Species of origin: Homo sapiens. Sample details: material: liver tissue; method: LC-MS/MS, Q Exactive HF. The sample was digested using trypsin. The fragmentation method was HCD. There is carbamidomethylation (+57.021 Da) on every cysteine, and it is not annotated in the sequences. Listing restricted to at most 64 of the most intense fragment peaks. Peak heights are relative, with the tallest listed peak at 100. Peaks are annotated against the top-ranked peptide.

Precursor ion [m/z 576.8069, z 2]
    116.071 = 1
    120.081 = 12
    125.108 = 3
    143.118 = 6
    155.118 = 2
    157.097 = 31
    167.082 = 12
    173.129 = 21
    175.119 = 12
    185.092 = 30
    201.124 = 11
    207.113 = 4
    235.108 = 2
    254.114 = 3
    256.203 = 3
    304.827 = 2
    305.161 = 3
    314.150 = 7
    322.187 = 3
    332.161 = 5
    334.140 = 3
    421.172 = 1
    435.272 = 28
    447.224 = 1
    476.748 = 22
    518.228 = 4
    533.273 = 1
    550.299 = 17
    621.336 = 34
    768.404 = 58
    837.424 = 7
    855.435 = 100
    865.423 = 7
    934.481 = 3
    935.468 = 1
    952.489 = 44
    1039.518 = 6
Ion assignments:
mz,ion
175.119,y1
322.187,y2
435.272,y3
550.299,y4
621.336,y5
768.404,y6
855.435,y7
952.489,y8
476.748,y8^2+
1039.518,y9
201.124,b2
305.161,y2-17
533.273,y4-17
837.424,y7-18
934.481,y8-18
935.468,y8-17
173.129,a2
157.097,internal SP-28
167.082,internal SP-18
185.092,internal SP
207.113,internal SF-28
235.108,internal SF
314.150,internal PSF-18
332.161,internal PSF
334.140,internal FAD
421.172,internal SFAD
447.224,internal FADL
518.228,internal PSFAD
120.081,imm. F
Proposed peptide: LSPSFADLFR
ID confidence: very strong, 99%
Elemental formula: C54H81N13O15 | Calculated mass: 1151.5975 Da | Precursor error: +1.5 ppm | Explained intensity: 95% | Backbone bonds with an ion: 9 of 9 | Protein's organism: Homo sapiens | Observed mass: 1151.599 Da | Order taken from the database: none